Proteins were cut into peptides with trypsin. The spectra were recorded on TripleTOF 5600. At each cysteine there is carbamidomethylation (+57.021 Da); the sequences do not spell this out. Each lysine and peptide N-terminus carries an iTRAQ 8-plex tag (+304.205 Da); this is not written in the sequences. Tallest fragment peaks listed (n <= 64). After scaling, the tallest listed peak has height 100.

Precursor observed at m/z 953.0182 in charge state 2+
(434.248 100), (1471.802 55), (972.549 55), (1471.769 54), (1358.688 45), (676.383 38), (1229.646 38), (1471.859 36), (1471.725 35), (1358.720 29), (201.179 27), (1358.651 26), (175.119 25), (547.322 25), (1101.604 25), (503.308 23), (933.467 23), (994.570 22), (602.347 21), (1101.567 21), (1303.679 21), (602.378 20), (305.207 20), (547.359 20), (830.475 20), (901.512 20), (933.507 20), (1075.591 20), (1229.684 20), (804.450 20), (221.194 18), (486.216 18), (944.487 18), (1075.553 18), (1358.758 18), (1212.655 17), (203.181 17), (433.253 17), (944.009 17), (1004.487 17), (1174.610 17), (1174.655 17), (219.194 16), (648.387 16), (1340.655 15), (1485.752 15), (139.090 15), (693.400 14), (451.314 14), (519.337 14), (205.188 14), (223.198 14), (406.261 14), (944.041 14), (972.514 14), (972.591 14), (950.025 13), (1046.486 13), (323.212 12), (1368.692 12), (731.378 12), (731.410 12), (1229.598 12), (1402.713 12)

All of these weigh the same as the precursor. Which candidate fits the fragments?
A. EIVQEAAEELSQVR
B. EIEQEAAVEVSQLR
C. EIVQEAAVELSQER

B
Matched ions (b and y): 7 for A, 17 for B and 4 for C.

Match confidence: 99%
Ions assigned:
* 175.119 = y(1)
* 731.410 = y(6)
* 830.475 = y(7)
* 901.512 = y(8)
* 972.549 = y(9)
* 1101.604 = y(10)
* 1229.646 = y(11)
* 1358.688 = y(12)
* 1471.769 = y(13)
* 434.248 = b(1)
* 676.383 = b(3)
* 804.450 = b(4)
* 933.467 = b(5)
* 1075.553 = b(7)
* 1174.610 = b(8)
* 1303.679 = b(9)
* 1402.713 = b(10)
* 1340.655 = y(12)-H2O
* 406.261 = a(1)
* 519.337 = a(2)
* 648.387 = a(3)
* 944.009 = precursor-H2O++
* 944.487 = precursor-NH3++